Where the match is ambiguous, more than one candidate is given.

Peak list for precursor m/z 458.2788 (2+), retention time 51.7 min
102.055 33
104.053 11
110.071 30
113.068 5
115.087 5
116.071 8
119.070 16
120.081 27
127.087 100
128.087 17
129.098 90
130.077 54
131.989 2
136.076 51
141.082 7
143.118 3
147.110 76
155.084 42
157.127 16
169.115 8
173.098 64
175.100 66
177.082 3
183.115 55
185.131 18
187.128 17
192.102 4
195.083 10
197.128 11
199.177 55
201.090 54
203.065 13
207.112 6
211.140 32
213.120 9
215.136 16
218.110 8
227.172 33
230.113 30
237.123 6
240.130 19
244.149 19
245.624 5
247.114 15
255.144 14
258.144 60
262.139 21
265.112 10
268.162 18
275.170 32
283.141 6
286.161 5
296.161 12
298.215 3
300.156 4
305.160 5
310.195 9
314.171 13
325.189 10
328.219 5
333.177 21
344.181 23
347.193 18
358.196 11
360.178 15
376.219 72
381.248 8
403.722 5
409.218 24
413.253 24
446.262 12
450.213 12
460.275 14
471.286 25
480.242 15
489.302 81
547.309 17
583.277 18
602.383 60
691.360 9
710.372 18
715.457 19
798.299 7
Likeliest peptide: EAIILTQK, probability 99%
Modifications: none | Molecular formula: C41H74N10O13 | Calculated monoisotopic mass: 914.5437 Da | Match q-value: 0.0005
Fragment assignments: 489.302: y4, 376.219: y3, 602.383: y5, 258.144: y2-NH3, 201.090: b2, 102.055: a1, 275.170: y2, 471.286: y4-H2O, 715.457: y6, 314.171: b3, 296.161: b3-H2O, 328.219: internal ILT

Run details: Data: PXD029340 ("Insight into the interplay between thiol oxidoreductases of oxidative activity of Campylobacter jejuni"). The sample originates from Campylobacter jejuni subsp. jejuni 81116. Experimental condition: strain: 81116; genome: CP000814; material: cells; extract: periplasmic proteins (osmotic shock, TCA precipitation); medium: BHI with 5% fetal bovine serum; time: 16-18 h; setting: microaerobic, 37 °C. Proteins were digested with trypsin. MS used: Q Exactive.